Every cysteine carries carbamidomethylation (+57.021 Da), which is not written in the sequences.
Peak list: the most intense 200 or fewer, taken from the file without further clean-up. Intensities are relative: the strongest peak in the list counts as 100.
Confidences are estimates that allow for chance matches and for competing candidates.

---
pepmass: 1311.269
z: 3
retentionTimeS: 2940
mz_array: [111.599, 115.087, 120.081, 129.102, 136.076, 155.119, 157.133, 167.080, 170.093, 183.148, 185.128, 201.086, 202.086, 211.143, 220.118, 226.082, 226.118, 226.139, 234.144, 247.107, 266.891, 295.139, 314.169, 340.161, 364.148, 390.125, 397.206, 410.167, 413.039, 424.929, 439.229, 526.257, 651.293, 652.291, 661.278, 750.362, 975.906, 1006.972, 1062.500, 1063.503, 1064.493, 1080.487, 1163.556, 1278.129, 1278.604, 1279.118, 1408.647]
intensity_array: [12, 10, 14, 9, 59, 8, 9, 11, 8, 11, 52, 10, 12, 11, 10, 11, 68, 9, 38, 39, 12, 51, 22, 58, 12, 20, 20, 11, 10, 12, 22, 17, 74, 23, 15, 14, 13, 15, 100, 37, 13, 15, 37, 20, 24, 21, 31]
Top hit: IAEYDSPQNVMEPLADFNLQNNQHTPNTVSQSDSK (0.60)
Neutral mass: 3930.785 Da
Ions assigned: 234.144 y(2) | 651.293 y(6) | 750.362 y(7) | 1062.500 y(10) | 1163.556 y(11) | 185.128 b(2) | 314.169 b(3) | 129.102 y(1)-H2O | 661.278 b(6)-H2O | 157.133 a(2) | 183.148 int. PL-CO | 201.086 int. AE | 211.143 int. PL | 226.118 int. PQ | 340.161 int. PQN | 364.148 int. AEY | 397.206 int. PLAD | 439.229 int. PQNV | 120.081 imm. F | 136.076 imm. Y | 652.291 y(6) isotope | 1063.503 y(10) isotope

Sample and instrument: Organism(s): Homo sapiens. Fragmentation type: HCD.